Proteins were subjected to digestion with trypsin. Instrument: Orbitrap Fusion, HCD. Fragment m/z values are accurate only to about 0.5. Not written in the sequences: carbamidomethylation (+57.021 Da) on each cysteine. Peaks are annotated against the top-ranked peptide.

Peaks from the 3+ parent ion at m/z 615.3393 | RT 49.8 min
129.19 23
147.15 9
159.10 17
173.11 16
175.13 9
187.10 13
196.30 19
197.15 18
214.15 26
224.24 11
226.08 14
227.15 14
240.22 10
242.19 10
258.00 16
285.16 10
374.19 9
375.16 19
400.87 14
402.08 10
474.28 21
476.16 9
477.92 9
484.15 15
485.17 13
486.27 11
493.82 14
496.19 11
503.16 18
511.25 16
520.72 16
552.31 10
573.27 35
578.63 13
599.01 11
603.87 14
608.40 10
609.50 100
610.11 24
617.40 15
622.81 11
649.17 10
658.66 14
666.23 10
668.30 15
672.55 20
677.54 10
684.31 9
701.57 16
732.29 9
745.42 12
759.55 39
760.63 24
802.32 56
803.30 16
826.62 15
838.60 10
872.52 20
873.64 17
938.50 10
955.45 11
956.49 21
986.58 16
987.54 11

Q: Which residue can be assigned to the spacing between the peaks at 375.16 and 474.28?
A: The distance between the peaks is 99.12, which fits the residue mass of valine (V), 99.07.

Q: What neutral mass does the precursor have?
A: 1842.996 Da, i.e. (m/z − 1.00728) × 3.

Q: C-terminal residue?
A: K, that is, lysine.

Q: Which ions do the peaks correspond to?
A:
147.15 y(1) +K
375.16 y(3) +VE
474.28 y(4) +V
573.27 y(5) +V
672.55 y(6) +V
759.55 y(7) +S
872.52 y(8) +L
658.66 y(12)^2+
802.32 y(15)^2+ +SAE
242.19 b(2) +QL
511.25 b(5)-H2O
214.15 a(2)
609.50 prec-H2O^3+
760.63 y(7) iso1

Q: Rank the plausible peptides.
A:
1) QLSAEKGEELSVVVVEK, probability 99%

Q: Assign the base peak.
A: m/z 609.50 = prec-H2O^3+; the whole peptide after loss of water.

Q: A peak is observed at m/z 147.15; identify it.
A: The ion at m/z 147.15 is y(1), corresponding to the last residue (K), charge 1+.

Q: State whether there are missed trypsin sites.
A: 1 missed: after K6.